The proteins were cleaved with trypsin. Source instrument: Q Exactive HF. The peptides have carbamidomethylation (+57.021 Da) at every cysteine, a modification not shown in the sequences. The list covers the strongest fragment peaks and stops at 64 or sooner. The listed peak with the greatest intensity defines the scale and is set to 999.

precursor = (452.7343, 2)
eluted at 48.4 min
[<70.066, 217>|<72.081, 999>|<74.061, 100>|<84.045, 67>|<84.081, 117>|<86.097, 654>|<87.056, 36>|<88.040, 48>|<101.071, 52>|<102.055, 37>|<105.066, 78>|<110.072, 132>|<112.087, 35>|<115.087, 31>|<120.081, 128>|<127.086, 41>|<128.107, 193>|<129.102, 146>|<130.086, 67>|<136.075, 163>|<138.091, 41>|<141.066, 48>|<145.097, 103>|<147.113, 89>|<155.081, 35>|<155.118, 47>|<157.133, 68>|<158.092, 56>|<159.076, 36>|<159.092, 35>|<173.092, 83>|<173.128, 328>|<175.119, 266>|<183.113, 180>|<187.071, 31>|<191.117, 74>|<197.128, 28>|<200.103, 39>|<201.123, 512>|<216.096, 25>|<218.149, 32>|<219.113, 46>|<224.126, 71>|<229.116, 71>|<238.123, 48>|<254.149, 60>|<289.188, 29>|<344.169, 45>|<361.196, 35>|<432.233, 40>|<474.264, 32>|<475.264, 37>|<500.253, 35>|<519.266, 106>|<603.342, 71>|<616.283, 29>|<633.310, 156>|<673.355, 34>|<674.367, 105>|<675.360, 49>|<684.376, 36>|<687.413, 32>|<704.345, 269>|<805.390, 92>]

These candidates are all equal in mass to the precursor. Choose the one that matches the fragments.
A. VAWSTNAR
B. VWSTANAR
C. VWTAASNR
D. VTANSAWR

D, peptide VTANSAWR. Ion matches (b and y): 2 for A, 2 for B, 2 for C and 8 for D.

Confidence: 0.99
Assigned peaks: y1 at 175.12 | y2 at 361.20 | y3 at 432.23 | y4 at 519.27 | y5 at 633.31 | y6 at 704.35 | y7 at 805.39 | b2 at 201.12 | y1-NH3 at 158.09 | y2-NH3 at 344.17 | y5-NH3 at 616.28 | b2-H2O at 183.11 | b3-H2O at 254.15 | a2 at 173.13 | int SA-H2O at 141.07 | int TA-CO at 145.10 | int TA-H2O at 155.08 | int SA at 159.08 | int TA at 173.09 | imm(V) at 72.08 | imm(T) at 74.06 | imm(N) at 87.06 | imm(R-NH3) at 112.09 | imm(W) at 159.09